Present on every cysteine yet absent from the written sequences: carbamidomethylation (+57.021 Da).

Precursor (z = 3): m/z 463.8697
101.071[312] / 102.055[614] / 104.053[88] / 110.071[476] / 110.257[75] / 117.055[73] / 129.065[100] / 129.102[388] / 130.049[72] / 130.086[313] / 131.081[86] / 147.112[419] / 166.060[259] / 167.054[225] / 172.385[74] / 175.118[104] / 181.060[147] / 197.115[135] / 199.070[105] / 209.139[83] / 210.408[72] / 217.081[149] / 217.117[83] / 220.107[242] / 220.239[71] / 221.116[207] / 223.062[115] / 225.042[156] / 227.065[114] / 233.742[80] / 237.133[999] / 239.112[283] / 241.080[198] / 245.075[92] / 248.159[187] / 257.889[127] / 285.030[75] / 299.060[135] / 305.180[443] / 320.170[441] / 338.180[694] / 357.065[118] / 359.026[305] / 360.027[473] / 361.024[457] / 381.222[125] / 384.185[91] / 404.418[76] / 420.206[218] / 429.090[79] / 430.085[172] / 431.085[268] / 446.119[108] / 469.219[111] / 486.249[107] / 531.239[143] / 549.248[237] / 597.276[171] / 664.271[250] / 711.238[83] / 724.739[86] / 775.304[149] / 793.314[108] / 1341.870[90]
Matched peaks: imm Q (101.071) | imm E (102.055) | imm M (104.053) | imm H (110.071) | y1-H2O (129.102) | y1-NH3 (130.086) | y1 (147.112) | a2 (209.139) | int ED-CO (217.081) | int ED-H2O (227.065) | b2 (237.133) | int HT (239.112) | int ED (245.075) | y2 (248.159) | y3 (305.180) | b3-H2O (320.170) | b3 (338.180) | y4 (420.206) | b4 (469.219) | y5-H2O (531.239) | y5 (549.248) | b5 (597.276) | y6 (664.271) | y7-H2O (775.304) | y7 (793.314)
What it could be:
- VHTMQEDEDGTK	secure, 99%
Modified residues: none | Monoisotopic mass: 1388.5878 Da | Precursor mass error: -0.4 ppm | Matched intensity: 57% | Bonds covered: 10 of 11 | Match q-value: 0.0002

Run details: Organism of origin: Brugia malayi. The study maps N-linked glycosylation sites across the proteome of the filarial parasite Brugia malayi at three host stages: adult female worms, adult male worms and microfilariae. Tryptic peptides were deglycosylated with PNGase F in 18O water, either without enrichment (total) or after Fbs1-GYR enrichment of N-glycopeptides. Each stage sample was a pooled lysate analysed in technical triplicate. Sample conditions: material: whole worms; time: adult male; treatment: PNGase F deglycosylation in 18O water; extract: total tryptic peptides (no enrichment). The peptides come from proteins digested with trypsin. Spectra from Q Exactive.